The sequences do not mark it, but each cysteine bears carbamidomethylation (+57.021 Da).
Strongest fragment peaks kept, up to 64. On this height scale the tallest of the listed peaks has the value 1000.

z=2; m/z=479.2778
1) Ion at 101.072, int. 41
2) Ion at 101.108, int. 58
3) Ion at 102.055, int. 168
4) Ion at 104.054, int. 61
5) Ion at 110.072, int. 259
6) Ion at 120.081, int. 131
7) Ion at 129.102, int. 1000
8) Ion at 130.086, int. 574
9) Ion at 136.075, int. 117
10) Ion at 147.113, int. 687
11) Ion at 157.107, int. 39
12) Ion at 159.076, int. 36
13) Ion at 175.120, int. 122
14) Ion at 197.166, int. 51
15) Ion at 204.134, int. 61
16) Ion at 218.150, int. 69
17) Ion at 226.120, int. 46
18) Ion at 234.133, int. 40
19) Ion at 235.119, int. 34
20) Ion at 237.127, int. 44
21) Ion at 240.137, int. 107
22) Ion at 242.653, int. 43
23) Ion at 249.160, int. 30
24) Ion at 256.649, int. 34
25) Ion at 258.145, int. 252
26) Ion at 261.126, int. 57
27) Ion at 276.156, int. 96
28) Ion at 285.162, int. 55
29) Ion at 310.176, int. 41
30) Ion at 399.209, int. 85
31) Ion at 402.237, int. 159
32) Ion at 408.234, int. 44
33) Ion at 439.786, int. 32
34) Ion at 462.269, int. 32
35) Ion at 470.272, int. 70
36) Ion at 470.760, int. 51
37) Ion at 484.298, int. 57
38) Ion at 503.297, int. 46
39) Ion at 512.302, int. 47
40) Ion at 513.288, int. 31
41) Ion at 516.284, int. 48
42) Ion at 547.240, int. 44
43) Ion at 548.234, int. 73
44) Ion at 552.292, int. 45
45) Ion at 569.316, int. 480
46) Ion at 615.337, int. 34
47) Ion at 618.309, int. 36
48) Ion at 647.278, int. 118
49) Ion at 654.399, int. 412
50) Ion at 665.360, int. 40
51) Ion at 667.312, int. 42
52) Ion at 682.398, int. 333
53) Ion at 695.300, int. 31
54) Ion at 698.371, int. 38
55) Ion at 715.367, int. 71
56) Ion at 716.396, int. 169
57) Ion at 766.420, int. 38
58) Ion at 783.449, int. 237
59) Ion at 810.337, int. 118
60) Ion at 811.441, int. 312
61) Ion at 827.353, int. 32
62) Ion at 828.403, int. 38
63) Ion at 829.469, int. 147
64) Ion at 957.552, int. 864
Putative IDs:
1) RQNLGIEK, 0.99
Mods: none
Mass error: +0.7 ppm
Matched intensity: 66%
Bond coverage: 5 of 7
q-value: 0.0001
Protein: Large ribosomal subunit protein mL44 (Mrpl44, A6JW80)
Location: 105-112
Taxon: Rattus norvegicus
Neutral mass: 956.541 Da
Order not fixed by the main ion series: R1-N3
Assigned peaks: 101.072 imm. Q, 101.108 imm. K, 102.055 imm. E, 129.102 y1-18, 130.086 y1-17, 147.113 y1, 256.649 b4(2+), 258.145 y2-18, 276.156 y2, 399.209 b3, 470.272 precursor-18(2+), 470.760 precursor-17(2+), 552.292 b5-17, 569.316 b5, 654.399 a6, 682.398 b6, 783.449 a7, 811.441 b7, 957.552 precursor

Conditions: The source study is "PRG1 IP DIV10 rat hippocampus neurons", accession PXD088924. The sample derives from Rattus norvegicus. Conditions of this sample: material: primary hippocampal neurons, immunoprecipitate; time: 10 days in vitro. Proteolytic enzyme: trypsin. Instrument for these spectra: Q Exactive HF-X. Where isotope peaks gave a fragment's charge, it was converted to its singly charged m/z.